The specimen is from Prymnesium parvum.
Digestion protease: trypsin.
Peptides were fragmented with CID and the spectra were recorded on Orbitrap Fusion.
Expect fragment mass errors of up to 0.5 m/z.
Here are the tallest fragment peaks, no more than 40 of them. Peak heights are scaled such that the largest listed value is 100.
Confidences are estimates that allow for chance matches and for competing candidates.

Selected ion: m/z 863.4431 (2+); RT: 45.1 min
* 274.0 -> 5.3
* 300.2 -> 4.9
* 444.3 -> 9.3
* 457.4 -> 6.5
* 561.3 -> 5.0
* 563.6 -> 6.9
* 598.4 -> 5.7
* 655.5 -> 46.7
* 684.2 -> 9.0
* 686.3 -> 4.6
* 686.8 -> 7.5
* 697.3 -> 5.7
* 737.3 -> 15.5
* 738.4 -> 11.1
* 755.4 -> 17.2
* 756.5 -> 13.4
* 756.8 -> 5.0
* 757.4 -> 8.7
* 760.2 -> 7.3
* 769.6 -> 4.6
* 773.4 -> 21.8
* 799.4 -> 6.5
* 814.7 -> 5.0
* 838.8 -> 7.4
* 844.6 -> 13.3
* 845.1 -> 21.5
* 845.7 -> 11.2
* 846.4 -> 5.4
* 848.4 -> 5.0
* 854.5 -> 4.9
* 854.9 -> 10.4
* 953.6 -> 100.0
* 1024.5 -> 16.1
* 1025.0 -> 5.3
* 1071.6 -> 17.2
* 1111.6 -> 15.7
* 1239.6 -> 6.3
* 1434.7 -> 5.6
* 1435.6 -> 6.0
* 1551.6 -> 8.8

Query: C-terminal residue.
R (arginine).

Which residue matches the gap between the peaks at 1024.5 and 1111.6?
The distance between the peaks is 87.1, which fits the residue mass of serine (S), 87.0.

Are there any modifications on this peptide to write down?
No modification to report.

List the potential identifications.
TLANSQSAPSNPNAVVR
ID confidence: very high, 99%
Also possible: none close

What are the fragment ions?
274.0 = y2 | 444.3 = y4 | 598.4 = b6-NH3 | 655.5 = y6 | 684.2 = b7-H2O | 755.4 = b8-H2O | 769.6 = y7 | 773.4 = b8 | 854.5 = prec-H2O²⁺ | 953.6 = y9 | 1024.5 = y10 | 1071.6 = b11 | 1111.6 = y11 | 1239.6 = y12 | 1434.7 = b15-H2O | 1435.6 = b15-NH3 | 1551.6 = b16